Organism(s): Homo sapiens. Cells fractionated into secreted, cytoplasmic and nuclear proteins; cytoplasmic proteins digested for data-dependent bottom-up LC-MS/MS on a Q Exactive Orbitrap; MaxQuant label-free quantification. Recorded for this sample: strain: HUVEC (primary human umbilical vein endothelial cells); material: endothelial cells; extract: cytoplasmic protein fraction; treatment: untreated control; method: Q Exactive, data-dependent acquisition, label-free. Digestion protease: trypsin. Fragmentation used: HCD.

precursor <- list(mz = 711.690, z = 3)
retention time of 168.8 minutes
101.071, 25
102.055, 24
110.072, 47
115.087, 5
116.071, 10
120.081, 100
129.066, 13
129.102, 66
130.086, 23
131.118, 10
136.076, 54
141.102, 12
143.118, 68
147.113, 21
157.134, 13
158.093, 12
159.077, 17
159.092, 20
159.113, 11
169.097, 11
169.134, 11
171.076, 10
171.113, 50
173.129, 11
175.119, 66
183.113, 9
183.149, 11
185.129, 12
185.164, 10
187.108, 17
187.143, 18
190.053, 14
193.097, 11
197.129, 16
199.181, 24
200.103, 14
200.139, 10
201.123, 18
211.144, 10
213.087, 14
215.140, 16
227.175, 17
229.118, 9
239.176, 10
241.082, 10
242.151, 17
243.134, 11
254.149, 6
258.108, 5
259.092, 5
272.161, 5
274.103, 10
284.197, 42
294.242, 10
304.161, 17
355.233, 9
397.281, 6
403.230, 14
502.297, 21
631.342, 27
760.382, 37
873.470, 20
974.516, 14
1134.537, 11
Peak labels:
y1 +R	175.12
y2 +E	304.16
y3 +V	403.23
y4 +V	502.30
y5 +E	631.34
y6 +E	760.38
y7 +L	873.47
y8 +T	974.52
y9 +C(cam)	1134.54
b2 +AV	171.11
b3 +L	284.20
b4 +L	397.28
y1-NH3	158.09
a2	143.12
LAS-H2O internal	254.15
LAS internal	272.16
ASD internal	274.10
imm(Q)	101.07
imm(E)	102.06
Top candidate: AVLLASDAQEC(cam)TLEEVVER isolated at M+1 [90%]
Formula: C89H150N24O34S; Intensity explained: 37%; Backbone bonds with an ion: 12 of 18; Source protein: Inverted formin-2 (INF2, Q27J81); Location: 322-340; Organism: Homo sapiens; Measured neutral mass: 2132.048 Da (M+1 peak); Order not shown by the fragments: A1-V2, A5-E10